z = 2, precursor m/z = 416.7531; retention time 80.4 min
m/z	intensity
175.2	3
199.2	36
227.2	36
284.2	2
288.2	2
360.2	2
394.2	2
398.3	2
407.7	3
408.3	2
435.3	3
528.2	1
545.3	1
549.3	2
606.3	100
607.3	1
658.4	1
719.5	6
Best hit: LLGNFLR
Conf.: very high, 99%
Mods: none
Molecular formula: C39H65N11O9
Error: -6.0 ppm
Share of listed intensity explained: 96%
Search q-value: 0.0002
Species: Prymnesium parvum
Annotated peaks:
175.2	3	y1
199.2	36	a2
227.2	36	b2
284.2	2	b3
288.2	2	y2
360.2	2	?
394.2	2	?
398.3	2	b4
407.7	3	parent-H2O++
408.3	2	?
435.3	3	y3
528.2	1	?
545.3	1	?
549.3	2	y4
606.3	100	y5
607.3	1	y5 13C
658.4	1	b6
719.5	6	y6

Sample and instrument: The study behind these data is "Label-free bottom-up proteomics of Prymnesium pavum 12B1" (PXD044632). The sample originates from Prymnesium parvum. Sample conditions: strain: 12B1; material: lyophilized cell pellet; extract: tryptic peptides (urea/SDS lysate). The peptides come from proteins digested with trypsin. MS2 spectra: CID, acquired on Orbitrap Fusion. MS2 resolution: low (0.5 m/z tolerance).